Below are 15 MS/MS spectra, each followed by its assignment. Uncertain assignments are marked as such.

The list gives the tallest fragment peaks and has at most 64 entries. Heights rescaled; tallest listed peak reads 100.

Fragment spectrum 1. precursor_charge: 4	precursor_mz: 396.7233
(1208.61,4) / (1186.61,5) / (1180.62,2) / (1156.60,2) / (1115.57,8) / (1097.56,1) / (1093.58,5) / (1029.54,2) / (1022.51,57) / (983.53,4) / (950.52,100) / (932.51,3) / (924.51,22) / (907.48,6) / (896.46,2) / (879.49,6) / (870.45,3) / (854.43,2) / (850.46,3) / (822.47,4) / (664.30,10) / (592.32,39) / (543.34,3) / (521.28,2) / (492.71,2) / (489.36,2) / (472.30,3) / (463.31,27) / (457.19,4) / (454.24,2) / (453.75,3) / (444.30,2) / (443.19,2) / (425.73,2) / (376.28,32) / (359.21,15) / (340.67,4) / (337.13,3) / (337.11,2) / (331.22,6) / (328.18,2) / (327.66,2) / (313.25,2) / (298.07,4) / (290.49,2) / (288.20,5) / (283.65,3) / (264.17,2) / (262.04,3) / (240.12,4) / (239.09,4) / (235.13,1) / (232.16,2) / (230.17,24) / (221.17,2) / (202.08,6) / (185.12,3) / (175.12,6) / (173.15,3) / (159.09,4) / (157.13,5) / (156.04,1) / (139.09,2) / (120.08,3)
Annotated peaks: -
Putative peptide: not identified

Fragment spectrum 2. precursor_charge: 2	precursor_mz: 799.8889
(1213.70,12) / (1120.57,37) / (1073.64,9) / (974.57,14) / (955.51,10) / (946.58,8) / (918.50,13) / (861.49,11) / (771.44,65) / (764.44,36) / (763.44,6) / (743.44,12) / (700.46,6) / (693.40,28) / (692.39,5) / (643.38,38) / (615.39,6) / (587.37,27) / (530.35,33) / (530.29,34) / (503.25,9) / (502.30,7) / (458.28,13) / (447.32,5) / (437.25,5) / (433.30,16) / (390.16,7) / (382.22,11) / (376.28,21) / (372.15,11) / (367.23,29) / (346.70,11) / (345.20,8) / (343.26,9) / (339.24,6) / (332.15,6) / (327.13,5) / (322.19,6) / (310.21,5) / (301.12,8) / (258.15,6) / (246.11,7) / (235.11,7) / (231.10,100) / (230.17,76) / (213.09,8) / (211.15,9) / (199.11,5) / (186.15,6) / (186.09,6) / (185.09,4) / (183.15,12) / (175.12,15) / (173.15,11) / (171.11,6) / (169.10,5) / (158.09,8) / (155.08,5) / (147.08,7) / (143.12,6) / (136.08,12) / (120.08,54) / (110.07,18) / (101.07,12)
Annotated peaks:
231.10: y2
230.17: intact tag
771.44: b4
120.08: Imm-F
643.38: b3
1120.57: b7
530.29: b2
367.23: b1
110.07: Imm-H
918.50: b5
743.44: a4
101.07: Imm-Q
136.08: Imm-Y
213.09: y2-18
235.11: int. FS
502.30: a2
615.39: a3
332.15: y3
339.24: a1
171.11: int. TP-28
199.11: int. TP
Putative peptide: [+229.1629]-HYLQFSDFTPD (firm)
Molecular formula: C72[13C]4H104N15[15N]O22
Share of listed intensity explained: 54%
Bond coverage: 8 of 10
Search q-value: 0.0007
Protein match: Ornithine carbamoyltransferase (argF, Q0K783)
Protein positions: 8-18
Termini: one end was not made by the enzyme

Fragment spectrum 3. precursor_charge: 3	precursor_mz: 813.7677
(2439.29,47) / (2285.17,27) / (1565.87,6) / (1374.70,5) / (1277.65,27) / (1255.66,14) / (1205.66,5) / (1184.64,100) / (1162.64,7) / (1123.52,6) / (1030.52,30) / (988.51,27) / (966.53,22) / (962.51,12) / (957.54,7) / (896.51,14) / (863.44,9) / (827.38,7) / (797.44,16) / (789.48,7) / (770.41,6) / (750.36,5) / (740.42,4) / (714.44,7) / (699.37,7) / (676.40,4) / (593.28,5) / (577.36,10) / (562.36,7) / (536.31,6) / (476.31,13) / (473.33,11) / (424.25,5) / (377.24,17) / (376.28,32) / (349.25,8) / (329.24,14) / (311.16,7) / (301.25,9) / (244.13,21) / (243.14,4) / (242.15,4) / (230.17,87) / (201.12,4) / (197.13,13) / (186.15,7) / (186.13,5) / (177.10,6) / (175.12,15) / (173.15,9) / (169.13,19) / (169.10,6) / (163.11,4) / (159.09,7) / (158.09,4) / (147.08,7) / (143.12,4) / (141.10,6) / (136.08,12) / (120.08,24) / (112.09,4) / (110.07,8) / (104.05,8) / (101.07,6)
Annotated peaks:
230.17: intact tag
2439.29: parent
376.28: y1
1277.65: b9
120.08: Imm-F
966.53: y6
377.24: b1
797.44: b5
896.51: b6
476.31: b2
136.08: Imm-Y
577.36: b3
349.25: a1
104.05: Imm-M
1162.64: y8
699.37: y3
770.41: y4
536.31: y2
1374.70: b10
740.42: b4
Putative peptide: [+229.1629]-FVTYGVMLDPVPVAYC[+57.0215]K[+229.1629] with a sodium ion in place of a proton (+21.982 Da); the site is not settled (good)
Protein match: Glutathione S-transferase (H16_A2861, Q0K7T3)
Protein positions: 172-188

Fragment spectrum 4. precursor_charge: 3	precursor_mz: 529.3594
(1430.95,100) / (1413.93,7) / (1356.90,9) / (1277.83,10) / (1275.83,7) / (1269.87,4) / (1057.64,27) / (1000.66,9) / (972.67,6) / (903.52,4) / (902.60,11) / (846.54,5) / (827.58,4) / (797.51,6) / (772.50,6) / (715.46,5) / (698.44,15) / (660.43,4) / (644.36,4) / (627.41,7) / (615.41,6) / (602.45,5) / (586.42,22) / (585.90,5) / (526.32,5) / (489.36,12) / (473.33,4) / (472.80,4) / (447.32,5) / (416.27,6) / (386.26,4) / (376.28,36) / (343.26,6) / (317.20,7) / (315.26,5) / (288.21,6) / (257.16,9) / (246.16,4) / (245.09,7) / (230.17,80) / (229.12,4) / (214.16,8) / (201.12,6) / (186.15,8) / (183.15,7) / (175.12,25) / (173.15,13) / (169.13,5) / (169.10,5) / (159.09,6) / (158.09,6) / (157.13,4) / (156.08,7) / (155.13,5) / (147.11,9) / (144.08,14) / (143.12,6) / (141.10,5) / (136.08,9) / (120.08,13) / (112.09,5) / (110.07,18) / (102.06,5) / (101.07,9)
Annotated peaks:
230.17: intact tag
376.28: y1
586.42: y3
489.36: y2
1000.66: b5
317.20: b1
416.27: b2
972.67: a5
585.90: y6^2+
1269.87: y7
Putative peptide: [+229.1629]-SVLNK[+229.1629]PLK[+229.1629] (fair)

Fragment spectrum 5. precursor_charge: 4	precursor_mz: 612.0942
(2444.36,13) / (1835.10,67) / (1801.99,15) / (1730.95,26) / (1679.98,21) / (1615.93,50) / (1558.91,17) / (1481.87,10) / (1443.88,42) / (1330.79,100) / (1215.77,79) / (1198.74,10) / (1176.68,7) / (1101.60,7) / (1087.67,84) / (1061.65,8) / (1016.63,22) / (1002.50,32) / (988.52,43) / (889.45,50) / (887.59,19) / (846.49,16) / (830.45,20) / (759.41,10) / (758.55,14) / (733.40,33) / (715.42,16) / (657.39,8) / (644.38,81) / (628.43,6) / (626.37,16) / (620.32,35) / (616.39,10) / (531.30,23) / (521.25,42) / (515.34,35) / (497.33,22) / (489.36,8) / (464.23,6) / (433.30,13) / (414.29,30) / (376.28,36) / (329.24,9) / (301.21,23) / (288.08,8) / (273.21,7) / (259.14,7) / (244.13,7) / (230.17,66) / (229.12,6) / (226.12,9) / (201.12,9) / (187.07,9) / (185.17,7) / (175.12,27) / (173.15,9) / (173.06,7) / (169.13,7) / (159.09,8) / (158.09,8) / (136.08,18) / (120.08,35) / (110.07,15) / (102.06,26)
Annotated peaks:
644.38: b4
230.17: intact tag
376.28: y1
102.06: Imm-E
626.37: b4-18
1801.99: y12
616.39: a4
489.36: y2
657.39: y7^2+
Putative peptide: [+229.1629]-SVEVGRSTSIK[+229.1629]DSNLK[+229.1629] + a calcium ion in place of two protons (+37.947 Da) (site open) (speculative)

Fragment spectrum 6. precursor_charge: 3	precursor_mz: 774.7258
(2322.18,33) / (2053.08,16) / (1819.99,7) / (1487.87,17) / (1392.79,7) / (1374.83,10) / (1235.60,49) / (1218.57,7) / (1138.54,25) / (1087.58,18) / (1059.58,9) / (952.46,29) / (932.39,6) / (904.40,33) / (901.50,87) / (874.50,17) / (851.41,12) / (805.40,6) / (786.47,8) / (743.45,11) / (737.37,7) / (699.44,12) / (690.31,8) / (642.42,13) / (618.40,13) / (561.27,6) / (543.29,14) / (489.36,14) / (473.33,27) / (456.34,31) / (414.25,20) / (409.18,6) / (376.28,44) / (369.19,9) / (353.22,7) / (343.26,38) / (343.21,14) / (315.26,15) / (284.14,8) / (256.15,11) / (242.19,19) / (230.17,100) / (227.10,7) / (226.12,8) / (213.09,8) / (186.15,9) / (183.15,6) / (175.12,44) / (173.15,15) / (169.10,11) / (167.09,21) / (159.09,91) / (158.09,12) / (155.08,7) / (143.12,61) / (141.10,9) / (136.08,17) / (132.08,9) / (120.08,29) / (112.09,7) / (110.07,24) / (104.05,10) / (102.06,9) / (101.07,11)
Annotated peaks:
230.17: intact tag
159.09: Imm-W
901.50: b6
1235.60: y10
175.12: y1
343.26: b1
2322.18: parent
456.34: b2
952.46: y8
1138.54: y9
110.07: Imm-H
414.25: y4
1087.58: b7
315.26: a1
343.21: y3
543.29: y5
642.42: b3
158.09: y1-17
699.44: b4
851.41: y7
169.10: int. AP
256.15: int. WP-28
369.19: y6^2+
1059.58: a7
102.06: Imm-E
141.10: int. AP-28
284.14: int. WP
786.47: b5
112.09: Imm-R-17
737.37: y6
1218.57: y10-17
Putative peptide: [+229.1629]-LLWGSDWPWTNH[+57.0215]EAPAR (fair)

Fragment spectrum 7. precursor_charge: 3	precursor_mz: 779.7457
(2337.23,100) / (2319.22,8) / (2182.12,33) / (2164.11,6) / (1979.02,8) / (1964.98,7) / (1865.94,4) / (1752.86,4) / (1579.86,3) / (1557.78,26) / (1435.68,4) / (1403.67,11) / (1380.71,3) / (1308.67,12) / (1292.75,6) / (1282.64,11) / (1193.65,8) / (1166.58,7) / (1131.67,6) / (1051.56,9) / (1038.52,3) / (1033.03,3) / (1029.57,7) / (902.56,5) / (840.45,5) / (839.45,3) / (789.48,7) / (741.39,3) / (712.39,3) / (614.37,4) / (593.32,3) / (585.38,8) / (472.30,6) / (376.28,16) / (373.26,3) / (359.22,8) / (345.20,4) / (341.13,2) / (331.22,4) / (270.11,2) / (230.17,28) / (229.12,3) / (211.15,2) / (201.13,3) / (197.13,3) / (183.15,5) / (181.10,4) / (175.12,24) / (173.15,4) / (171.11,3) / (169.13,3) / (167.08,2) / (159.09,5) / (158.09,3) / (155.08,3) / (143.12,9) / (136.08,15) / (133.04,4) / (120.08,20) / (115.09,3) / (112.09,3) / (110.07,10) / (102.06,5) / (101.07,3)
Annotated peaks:
2337.23: parent
230.17: intact tag
175.12: y1
120.08: Imm-F
1308.67: b10
585.38: b3
359.22: b1
1193.65: b9
1979.02: y20
789.48: b5
1029.57: y11
1964.98: b18
472.30: b2
902.56: b6
102.06: Imm-E
1752.86: y18
1435.68: y15
1865.94: y19
331.22: a1
158.09: y1-17
373.26: y3
112.09: Imm-R-17
Putative peptide: [+229.1629]-ELLFGLPGDDAALGSAGEVVR plus a sodium ion in place of a proton (+21.982 Da), site not determined (tentative)

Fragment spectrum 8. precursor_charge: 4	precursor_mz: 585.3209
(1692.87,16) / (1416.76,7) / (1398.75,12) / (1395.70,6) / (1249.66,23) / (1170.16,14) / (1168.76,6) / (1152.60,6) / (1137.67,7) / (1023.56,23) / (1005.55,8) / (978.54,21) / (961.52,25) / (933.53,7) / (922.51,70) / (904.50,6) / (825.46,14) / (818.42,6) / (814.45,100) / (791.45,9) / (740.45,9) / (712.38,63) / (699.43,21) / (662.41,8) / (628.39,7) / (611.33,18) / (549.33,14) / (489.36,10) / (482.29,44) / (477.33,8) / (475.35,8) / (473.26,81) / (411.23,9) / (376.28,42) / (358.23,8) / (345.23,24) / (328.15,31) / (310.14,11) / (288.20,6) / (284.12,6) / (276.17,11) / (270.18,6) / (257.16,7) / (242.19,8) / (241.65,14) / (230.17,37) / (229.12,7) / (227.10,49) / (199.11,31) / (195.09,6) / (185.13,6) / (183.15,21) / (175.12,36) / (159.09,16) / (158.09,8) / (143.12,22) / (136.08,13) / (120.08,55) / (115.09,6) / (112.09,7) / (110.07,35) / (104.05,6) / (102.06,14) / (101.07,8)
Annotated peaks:
922.51: y8
712.38: y6
120.08: Imm-F
482.29: y4
230.17: intact tag
175.12: y1
110.07: Imm-H
328.15: int. PET
345.23: y3
1249.66: y11
1023.56: y9
611.33: y5
102.06: Imm-E
241.65: y4^2+
825.46: y7
1398.75: b11-18
310.14: int. PET-18
1005.55: y9-18
101.07: a2
158.09: y1-17
1416.76: b11
112.09: Imm-R-17
1152.60: y10
288.20: y2
904.50: y8-18
Putative peptide: GADLLDFK[+229.1629]PETPITEHGLR (firm)
Molecular formula: C102[13C]4H169N26[15N]O32
Share of listed intensity explained: 47%
Bond coverage: 11 of 18
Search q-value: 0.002
Protein match: Malate synthase (aceB, Q0K9K7)
Protein positions: 399-417

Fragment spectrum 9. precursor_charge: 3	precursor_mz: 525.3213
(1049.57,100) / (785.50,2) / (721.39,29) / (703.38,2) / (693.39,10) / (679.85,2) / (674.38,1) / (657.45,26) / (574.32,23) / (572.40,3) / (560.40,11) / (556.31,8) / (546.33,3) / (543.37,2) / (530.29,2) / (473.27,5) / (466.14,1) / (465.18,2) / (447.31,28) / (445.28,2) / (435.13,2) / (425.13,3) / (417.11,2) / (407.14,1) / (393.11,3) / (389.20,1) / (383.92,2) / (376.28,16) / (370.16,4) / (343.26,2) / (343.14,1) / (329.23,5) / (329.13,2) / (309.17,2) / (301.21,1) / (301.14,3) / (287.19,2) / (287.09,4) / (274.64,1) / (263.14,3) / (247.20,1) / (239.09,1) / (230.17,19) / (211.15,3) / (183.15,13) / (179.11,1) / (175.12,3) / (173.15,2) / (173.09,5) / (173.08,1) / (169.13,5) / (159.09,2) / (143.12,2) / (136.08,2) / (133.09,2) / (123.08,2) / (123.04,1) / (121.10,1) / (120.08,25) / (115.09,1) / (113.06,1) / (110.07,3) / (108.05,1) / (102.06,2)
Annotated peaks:
721.39: b4
447.31: y2
657.45: y4
120.08: Imm-F
574.32: b3
230.17: intact tag
376.28: y1
183.15: int. PL-28
560.40: y3
693.39: a4
556.31: b3-18
329.23: y4^2+
473.27: b2
546.33: a3
211.15: int. PL
445.28: a2
287.19: b1
159.09: Imm-W
703.38: b4-18
543.37: y3-17
Putative peptide: [+229.1629]-GWTFPVPLAK[+229.1629] (firm)
Molecular formula: C72[13C]8H122N14[15N]2O16
Share of listed intensity explained: 55%
Bond coverage: 8 of 9
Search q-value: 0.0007
Protein match: DUF2950 domain-containing protein (H16_B2075, Q0JZG7)
Protein positions: 112-121
Termini: one end was not made by the enzyme

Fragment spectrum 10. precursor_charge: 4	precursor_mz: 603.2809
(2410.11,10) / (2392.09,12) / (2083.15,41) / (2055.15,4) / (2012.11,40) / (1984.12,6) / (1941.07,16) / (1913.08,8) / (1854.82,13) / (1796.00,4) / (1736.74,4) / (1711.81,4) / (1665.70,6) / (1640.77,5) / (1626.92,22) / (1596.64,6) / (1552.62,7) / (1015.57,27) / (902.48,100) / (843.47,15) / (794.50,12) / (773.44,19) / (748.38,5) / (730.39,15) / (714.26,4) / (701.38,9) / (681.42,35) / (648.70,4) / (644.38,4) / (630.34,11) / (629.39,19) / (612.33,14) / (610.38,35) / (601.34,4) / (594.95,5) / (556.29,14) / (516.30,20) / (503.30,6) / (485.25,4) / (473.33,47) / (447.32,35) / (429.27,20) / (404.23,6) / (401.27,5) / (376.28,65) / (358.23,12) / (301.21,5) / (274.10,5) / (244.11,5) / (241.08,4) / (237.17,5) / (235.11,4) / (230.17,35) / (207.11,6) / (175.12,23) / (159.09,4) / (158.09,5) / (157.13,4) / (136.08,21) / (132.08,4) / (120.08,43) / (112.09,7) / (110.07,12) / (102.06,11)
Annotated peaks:
120.08: Imm-F
230.17: intact tag
175.12: y1
136.08: Imm-Y
429.27: b3
612.33: b5-18
556.29: y4
1854.82: b15
358.23: b2
630.34: b5
2410.11: parent
701.38: b6
112.09: Imm-R-17
1596.64: y12
401.27: a3
158.09: y1-17
301.21: b1
485.25: y3
Putative peptide: [+229.1629]-AGANSAITQYFYNADAYFR, carrying a calcium ion in place of two protons (+37.947 Da) at an undetermined site (good)
Protein match: Methylenetetrahydrofolate reductase (metF, Q0KF23)
Protein positions: 159-177

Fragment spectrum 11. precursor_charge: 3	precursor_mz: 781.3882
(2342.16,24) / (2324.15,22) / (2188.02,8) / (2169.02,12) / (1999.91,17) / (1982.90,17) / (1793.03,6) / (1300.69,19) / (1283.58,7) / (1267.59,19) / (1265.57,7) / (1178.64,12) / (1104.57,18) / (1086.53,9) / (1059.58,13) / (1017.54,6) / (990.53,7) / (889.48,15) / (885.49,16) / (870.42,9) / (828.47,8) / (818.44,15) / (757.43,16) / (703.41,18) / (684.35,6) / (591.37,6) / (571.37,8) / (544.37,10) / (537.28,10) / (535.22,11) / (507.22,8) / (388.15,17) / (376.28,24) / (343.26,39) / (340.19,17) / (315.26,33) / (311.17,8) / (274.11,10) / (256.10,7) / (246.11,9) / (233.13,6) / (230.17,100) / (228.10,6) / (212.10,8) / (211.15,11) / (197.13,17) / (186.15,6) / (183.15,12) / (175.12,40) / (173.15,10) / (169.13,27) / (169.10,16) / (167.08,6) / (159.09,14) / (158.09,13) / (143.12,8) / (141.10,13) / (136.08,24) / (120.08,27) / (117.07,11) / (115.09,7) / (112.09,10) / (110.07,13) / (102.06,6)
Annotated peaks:
230.17: intact tag
175.12: y1
343.26: b1
315.26: a1
120.08: Imm-F
2342.16: parent
136.08: Imm-Y
1999.91: y17
1982.90: y17-17
159.09: Imm-W
158.09: y1-17
1059.58: b7
537.28: y5
112.09: Imm-R-17
870.42: y7
1265.57: y11-18
1283.58: y11
102.06: Imm-E
684.35: y6
Putative peptide: [+229.1629]-IPANYRDP[+15.9949]NGEWFGFSAR (speculative)

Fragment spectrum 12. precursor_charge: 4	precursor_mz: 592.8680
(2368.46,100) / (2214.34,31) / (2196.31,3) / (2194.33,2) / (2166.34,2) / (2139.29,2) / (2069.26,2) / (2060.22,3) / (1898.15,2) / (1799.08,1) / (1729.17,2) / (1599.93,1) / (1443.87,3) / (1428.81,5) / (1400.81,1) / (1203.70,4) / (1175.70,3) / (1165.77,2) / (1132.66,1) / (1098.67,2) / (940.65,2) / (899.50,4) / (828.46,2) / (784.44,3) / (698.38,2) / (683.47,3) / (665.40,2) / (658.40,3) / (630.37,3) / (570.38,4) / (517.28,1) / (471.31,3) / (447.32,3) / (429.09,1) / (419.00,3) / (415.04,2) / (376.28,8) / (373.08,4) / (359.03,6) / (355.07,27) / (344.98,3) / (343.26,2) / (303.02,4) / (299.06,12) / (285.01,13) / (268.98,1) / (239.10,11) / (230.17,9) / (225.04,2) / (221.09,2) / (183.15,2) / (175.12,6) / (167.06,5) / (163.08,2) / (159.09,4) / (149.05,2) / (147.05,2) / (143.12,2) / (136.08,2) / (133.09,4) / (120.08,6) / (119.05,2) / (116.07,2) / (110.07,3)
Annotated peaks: -
Putative peptide: no reliable match

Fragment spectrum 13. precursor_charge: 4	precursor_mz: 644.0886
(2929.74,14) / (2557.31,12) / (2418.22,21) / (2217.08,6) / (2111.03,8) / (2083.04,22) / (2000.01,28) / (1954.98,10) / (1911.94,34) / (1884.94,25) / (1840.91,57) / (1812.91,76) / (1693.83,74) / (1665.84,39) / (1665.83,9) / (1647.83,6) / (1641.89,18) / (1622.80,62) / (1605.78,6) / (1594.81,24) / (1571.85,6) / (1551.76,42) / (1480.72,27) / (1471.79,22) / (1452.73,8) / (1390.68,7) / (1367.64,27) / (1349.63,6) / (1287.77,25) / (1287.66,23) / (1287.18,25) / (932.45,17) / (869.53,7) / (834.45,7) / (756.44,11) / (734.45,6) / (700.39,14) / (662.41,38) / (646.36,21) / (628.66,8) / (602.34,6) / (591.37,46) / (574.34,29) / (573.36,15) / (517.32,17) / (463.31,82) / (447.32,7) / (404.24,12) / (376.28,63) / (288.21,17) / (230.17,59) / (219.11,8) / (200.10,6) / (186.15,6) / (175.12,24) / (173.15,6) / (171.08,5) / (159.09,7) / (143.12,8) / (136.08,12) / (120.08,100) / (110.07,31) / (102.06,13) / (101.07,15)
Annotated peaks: -
Putative peptide: not identified

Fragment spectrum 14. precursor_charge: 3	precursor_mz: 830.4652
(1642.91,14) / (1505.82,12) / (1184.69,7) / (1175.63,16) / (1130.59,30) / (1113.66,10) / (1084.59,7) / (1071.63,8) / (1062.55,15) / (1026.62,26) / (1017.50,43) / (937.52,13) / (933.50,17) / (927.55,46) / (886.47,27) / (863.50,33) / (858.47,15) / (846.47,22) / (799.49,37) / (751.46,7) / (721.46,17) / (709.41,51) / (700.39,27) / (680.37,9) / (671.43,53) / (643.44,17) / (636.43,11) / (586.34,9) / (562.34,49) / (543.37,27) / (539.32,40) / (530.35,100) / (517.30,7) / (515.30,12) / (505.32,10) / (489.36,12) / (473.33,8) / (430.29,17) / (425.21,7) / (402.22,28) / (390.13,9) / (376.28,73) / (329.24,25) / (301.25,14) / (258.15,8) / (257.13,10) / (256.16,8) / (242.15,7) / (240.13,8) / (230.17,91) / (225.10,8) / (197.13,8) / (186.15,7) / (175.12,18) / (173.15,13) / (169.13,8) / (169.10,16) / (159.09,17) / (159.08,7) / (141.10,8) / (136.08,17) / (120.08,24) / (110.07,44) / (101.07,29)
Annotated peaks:
230.17: intact tag
376.28: y1
671.43: b4
709.41: y4
562.34: y3
927.55: b6
110.07: Imm-H
799.49: b5
101.07: Imm-Q
543.37: b3
1026.62: b7
329.24: b1
120.08: Imm-F
846.47: y5
933.50: y6
643.44: a4
430.29: b2
1175.63: y8
1062.55: y7
301.25: a1
505.32: y2
257.13: int. QQ
1113.66: b8
240.13: int. VSA-18
225.10: int. SH
258.15: int. VSA
159.08: int. SA
1184.69: b9
242.15: int. LQ
Putative peptide: [+229.1629]-VTLQQQVSAQLESHFGEK[+229.1629] picked at isotope +2 (good)
Molecular formula: C104[13C]8H181N27[15N]2O34
Share of listed intensity explained: 55%
Bond coverage: 17 of 17
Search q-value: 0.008
Protein match: ATPase involved in chromosome partitioning (parA2, Q0K5L8)
Protein positions: 190-207

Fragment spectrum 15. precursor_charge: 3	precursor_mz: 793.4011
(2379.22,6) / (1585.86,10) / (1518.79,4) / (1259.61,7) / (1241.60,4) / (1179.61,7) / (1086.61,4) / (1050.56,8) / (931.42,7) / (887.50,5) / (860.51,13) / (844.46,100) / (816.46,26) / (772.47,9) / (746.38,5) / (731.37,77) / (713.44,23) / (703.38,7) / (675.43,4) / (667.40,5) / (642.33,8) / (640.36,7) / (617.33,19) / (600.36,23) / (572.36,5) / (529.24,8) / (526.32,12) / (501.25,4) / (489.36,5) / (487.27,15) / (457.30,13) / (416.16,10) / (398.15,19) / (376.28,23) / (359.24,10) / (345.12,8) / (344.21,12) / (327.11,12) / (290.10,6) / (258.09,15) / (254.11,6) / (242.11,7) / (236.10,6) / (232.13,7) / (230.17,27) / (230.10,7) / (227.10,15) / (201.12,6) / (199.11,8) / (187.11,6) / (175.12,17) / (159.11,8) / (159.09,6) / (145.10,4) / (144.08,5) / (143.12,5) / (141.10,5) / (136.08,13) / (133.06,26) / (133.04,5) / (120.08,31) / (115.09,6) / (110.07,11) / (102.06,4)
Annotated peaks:
844.46: b5
731.37: b4
230.17: intact tag
133.06: y1
816.46: a5
617.33: b3
457.30: b2
327.11: int. PC[+57.0215]S-18
344.21: b1
416.16: int. PC[+57.0215]SA
345.12: int. PC[+57.0215]S
529.24: int. PC[+57.0215]SAL
642.33: int. PC[+57.0215]SALL
1259.61: b9
703.38: a4
232.13: y2
290.10: int. SSD
133.04: Imm-C(cam)
501.25: int. LC[+57.0215]NI
1241.60: b9-18
Putative peptide: [+229.1629]-NLC[+57.0215]NIPC[+57.0215]SALLSSDITASVN (good)
Molecular formula: C96[13C]4H169N26[15N]O35S2
Share of listed intensity explained: 48%
Bond coverage: 8 of 19
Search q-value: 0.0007
Protein match: Lysozyme C (LYZ, P00698)
Protein positions: 92-111
Termini: one end was not made by the enzyme

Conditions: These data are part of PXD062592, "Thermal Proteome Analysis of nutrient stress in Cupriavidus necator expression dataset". The sample derives from Cupriavidus necator H16. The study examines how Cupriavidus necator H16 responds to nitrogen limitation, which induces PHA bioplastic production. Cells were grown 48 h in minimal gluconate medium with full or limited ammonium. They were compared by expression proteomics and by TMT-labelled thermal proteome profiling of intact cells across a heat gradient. Digested with trypsin. The spectra were recorded on Q Exactive. Fragment m/z values are singly charged equivalents where a charge could be assigned, and as recorded otherwise.